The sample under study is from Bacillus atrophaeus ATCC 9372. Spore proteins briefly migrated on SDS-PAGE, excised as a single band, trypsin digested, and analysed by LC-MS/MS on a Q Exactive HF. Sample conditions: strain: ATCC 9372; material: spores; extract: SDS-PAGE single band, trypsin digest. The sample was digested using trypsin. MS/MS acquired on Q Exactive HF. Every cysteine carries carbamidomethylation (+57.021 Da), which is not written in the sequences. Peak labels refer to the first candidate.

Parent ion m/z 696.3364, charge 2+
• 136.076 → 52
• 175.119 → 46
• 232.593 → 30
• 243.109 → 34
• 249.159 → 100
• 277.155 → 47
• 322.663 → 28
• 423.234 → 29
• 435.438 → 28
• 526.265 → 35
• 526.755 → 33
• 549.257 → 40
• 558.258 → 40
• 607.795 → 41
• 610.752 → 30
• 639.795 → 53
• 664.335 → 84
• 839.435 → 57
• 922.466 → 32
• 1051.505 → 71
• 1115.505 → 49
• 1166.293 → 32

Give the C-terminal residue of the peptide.
Arginine, symbol R.

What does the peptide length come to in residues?
11 residues long.

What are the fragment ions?
Imm-Y at 136.076 | y(1) at 175.119 | a(2) at 249.159 | b(2) at 277.155 | y(3) at 423.234 | y(9)-18^2 at 549.257 | y(9)^2 at 558.258 | y(10)-64^2 at 607.795 | y(10)^2 at 639.795 | parent-64^2 at 664.335 | y(7) at 839.435 | y(8)-64 at 922.466 | y(9) at 1115.505

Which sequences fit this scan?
{"IYEM[+15.9949]SSNKTFR": "very high"}

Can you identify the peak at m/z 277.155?
You are looking at b(2) at m/z 277.155, which corresponds to the first 2 residues (IY), charge 1+.

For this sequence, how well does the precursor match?
Calculation gives m/z 696.3348, hence an error of +2.3 ppm.

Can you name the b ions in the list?
b2.

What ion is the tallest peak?
m/z 249.159, ion a(2), the first 2 residues (IY), charge 1+, minus CO.